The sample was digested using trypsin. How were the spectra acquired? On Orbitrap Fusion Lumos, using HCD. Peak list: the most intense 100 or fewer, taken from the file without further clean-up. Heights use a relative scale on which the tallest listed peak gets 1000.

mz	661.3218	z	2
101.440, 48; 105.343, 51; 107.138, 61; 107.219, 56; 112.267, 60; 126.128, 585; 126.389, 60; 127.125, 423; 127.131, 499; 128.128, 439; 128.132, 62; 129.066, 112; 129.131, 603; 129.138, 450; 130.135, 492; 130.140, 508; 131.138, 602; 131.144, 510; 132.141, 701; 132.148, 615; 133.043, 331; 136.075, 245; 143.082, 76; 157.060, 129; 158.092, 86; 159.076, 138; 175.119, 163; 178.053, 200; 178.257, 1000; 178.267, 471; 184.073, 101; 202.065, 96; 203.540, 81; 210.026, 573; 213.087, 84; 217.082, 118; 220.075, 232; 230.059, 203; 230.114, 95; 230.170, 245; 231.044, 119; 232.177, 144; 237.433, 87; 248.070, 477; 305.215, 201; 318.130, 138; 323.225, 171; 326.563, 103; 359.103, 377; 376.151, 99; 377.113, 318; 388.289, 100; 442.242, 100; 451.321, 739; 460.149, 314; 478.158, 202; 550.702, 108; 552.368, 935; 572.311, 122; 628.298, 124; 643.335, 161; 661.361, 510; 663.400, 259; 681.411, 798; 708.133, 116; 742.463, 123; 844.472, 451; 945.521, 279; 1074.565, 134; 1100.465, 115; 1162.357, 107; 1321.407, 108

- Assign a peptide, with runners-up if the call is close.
  C[+57.0215]SETYETK[+304.2071] (confidence 0.90)

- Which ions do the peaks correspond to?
  552.368: y2; 681.411: y3; 451.321: y1; 132.141: reporter; 132.148: reporter; 129.131: reporter; 131.138: reporter; 126.128: reporter; 131.144: reporter; 130.140: reporter; 127.131: reporter; 130.135: reporter; 248.070: b2; 844.472: y4; 129.138: reporter; 128.128: reporter; 127.125: reporter; 359.103: b3-H2O; 133.043: immonium C(cam); 377.113: b3; 460.149: b4-H2O; 945.521: y5; 663.400: y3-H2O; 136.075: immonium Y; 220.075: a2; 230.059: b2-H2O; 478.158: b4; 305.215: whole tag; 318.130: int SET; 1074.565: y6; 217.082: int SE; 128.132: reporter

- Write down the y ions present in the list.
  y1, y2, y3, y4, y5 and y6.

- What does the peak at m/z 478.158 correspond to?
  The peak at m/z 478.158 is b4: the first 4 residues (CSET), charge 1+.

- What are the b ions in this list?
  b2, b3 and b4.